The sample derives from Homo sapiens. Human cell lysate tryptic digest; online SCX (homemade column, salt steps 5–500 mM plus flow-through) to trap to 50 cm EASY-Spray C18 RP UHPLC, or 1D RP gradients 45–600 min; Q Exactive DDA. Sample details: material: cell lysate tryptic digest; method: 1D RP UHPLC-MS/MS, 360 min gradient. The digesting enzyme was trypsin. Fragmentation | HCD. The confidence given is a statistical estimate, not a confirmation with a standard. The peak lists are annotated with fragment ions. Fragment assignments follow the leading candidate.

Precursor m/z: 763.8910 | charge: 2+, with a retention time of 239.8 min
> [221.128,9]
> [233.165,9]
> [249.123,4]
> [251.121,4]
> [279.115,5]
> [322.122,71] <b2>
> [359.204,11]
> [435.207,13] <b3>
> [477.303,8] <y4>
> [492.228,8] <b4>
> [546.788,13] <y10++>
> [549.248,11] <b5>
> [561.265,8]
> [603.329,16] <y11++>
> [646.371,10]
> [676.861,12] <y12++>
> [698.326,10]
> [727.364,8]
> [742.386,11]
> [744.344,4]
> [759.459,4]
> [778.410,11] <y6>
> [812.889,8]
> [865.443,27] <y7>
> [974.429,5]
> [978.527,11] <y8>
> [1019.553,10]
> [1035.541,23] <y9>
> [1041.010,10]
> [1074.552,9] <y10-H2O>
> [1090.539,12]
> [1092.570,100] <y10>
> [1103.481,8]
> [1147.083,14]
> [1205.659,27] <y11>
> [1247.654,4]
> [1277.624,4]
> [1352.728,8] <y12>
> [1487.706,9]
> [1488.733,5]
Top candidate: (carb)-MFIGGLSWDTTKK (99%)
PTMs: carbamylation on the N-terminus
Chemical formula: C69H107N17O20S
Calculated monoisotopic mass: 1525.7599 Da
Mass error: +4.9 ppm
Explained intensity: 66%
Taxon: Homo sapiens
Precursor neutral mass: 1525.767 Da
Stretches of unproven order: W8-D9, T10-K13